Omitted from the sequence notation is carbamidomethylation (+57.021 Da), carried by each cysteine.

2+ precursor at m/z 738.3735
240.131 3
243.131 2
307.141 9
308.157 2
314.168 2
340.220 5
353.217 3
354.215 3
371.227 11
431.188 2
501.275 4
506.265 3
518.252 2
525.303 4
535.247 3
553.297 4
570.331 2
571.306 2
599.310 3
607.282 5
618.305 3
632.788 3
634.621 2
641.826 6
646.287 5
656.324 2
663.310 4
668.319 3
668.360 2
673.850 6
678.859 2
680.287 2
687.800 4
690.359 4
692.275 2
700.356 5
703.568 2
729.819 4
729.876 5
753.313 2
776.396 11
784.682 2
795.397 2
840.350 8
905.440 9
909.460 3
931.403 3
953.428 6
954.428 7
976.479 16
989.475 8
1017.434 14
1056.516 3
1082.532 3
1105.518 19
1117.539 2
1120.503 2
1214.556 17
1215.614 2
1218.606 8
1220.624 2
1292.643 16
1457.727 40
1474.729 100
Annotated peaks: y2 +CK = 307.141 | y4 +DI = 535.247 | y5 +Q = 663.310 | y6 +L = 776.396 | y7 +E = 905.440 | y8 +A = 976.479 | y9 +E = 1105.518 | y10 +I = 1218.606 | y11++ +K = 673.850 | b3 +EKI = 371.227 | b5 +EA = 571.306 | b6 +E = 700.356 | b9 +LQD = 1056.516 | y5-NH3 = 646.287 | b2-H2O = 240.131 | b3-H2O = 353.217 | b5-H2O = 553.297 | b11-H2O++ = 656.324 | IEA internal = 314.168
Sequence: EKIEAELQDICK
Confidence: 0.99
Formula: C62H106N16O23S
Monoisotopic mass: 1474.7337 Da
Precursor mass error: -0.9 ppm
Intensity explained: 28%
Bond coverage: 10 of 11
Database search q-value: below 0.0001
Order not shown by the fragments: C11-K12

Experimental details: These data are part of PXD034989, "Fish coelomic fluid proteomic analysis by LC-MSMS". Peptides were generated by digestion with trypsin. Measurements were performed with timsTOF Pro as the instrument.